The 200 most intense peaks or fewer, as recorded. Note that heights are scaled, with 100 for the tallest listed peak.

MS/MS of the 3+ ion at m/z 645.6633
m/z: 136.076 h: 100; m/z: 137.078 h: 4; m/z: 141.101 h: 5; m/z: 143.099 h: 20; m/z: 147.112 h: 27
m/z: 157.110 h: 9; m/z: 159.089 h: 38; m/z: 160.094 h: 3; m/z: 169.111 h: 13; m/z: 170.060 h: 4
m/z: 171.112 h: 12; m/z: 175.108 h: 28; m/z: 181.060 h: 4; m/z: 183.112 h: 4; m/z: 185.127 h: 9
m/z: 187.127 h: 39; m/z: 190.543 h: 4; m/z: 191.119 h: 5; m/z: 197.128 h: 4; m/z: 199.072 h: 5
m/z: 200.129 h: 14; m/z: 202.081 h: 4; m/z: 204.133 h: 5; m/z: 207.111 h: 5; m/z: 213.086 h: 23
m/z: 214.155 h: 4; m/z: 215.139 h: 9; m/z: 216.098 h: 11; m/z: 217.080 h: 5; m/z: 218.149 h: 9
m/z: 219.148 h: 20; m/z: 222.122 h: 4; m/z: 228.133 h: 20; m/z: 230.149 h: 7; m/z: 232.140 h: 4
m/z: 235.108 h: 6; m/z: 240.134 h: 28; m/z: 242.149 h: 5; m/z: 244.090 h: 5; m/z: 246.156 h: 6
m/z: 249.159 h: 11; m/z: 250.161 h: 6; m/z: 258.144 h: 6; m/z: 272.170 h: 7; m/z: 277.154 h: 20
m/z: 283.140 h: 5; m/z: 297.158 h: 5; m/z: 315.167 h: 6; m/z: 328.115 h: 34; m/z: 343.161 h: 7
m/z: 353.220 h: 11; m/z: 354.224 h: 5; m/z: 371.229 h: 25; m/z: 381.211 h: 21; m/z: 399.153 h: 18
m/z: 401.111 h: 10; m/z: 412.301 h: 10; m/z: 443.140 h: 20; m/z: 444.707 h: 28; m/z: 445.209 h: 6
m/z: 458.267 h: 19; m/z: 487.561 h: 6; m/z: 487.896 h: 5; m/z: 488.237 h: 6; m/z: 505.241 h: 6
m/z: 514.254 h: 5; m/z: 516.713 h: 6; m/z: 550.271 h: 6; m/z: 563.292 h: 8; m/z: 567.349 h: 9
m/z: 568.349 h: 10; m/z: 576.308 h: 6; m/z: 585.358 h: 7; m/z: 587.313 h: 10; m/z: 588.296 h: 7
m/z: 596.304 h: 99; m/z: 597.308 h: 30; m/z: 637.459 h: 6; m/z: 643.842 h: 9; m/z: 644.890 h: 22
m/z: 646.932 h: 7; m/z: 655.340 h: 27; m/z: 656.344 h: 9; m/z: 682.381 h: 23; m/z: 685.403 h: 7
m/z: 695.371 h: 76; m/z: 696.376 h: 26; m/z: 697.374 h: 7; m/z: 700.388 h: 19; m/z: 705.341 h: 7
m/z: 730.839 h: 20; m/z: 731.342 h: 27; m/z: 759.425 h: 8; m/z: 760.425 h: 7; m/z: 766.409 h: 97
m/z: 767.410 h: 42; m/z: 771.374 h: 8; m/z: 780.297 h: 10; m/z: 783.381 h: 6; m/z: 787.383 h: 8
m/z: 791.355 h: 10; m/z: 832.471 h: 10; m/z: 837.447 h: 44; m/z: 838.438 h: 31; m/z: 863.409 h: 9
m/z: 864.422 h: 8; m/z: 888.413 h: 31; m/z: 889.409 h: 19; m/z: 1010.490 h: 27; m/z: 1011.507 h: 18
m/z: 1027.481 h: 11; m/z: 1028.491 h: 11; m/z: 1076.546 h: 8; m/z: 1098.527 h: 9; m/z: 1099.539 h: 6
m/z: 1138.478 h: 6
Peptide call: EKITIDPDDAAAVSQYAK - 0.99
Modified residues: none; Formula: C84H135N21O31; Calculated mass: 1933.9633 Da; Explained intensity: 53%; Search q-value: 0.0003
Peak identities: y1 at 147.11; y2 at 218.15; y3 at 381.21; y5 at 596.30; y6 at 695.37; y7 at 766.41; y8 at 837.45; b2 at 258.14; b3 at 371.23; b5 at 585.36; b6 at 700.39; b9 at 1027.48; b9^2 at 514.25; b10 at 1098.53; b2-H2O at 240.13; b3-H2O at 353.22; b5-H2O at 567.35; b6-H2O at 682.38; b9-H2O^2 at 505.24; b14-NH3^2 at 705.34; a2 at 230.15; int(AV) at 171.11; int(IT-H2O) at 197.13; int(YA-CO) at 207.11; int(DP) at 213.09; int(IT) at 215.14; int(SQ) at 216.10; int(YA) at 235.11; int(AAV) at 242.15; int(VSQ) at 315.17; int(DPD) at 328.12; int(PDDA) at 399.15; int(DPDD) at 443.14; immonium Y at 136.08; immonium Y+i at 137.08; b3-H2O+i at 354.22; y5+i at 597.31; y6+i at 696.38; y6+2i at 697.37; y7+i at 767.41; b9+i at 1028.49; b10+i at 1099.54

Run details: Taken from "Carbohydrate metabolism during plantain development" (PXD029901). The sample was prepared from Musa AAB Group. Experimental condition: material: fruit pulp; extract: phenol extraction, ammonium acetate precipitation, tryptic digest. Protein digestion was performed with trypsin. Spectra were acquired on Q Exactive.